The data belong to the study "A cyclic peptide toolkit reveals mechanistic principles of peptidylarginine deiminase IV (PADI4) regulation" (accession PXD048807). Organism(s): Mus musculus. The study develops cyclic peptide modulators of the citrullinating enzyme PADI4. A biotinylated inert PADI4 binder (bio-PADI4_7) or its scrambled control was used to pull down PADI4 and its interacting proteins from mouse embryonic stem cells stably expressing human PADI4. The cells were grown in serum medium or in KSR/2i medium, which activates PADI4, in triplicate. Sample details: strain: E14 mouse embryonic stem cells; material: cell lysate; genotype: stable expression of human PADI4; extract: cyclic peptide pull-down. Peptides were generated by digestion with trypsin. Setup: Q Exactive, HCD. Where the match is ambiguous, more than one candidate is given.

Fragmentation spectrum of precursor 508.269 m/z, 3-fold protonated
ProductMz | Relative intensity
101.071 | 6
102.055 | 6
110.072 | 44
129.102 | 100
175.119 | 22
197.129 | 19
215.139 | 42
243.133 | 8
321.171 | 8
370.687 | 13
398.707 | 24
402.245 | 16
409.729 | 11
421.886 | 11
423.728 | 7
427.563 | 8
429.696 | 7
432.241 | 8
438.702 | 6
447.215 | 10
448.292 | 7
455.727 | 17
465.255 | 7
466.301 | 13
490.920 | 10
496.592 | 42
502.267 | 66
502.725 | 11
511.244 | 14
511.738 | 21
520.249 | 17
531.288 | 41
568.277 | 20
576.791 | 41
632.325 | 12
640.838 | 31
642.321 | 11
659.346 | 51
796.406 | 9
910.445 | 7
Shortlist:
- ELKLENHQENLR (near certain)
Mods: none | Molecular formula: C64H107N21O22 | Intensity explained: 70% | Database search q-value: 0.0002 | Protein match: Cell growth-regulating nucleolar protein (Lyar, Q08288) | Residues: 202-213
Fragment assignments:
immonium Q	101.071
a1	102.055
immonium H	110.072
y1	175.119
a2	215.139
b2	243.133
y5-H2O^2	321.171
y6^2	398.707
y3	402.245
b7-H2O^2	423.728
y10^3	427.563
y7-NH3^2	447.215
y7^2	455.727
y11^3	465.255
b4-H2O	466.301
precursor-H2O^3	502.267
y8-H2O^2	511.244
y8-NH3^2	511.738
y8^2	520.249
y4	531.288
y9-NH3^2	568.277
y9^2	576.791
y10-NH3^2	632.325
y10^2	640.838
y5-NH3	642.321
y5	659.346
y6	796.406
y7	910.445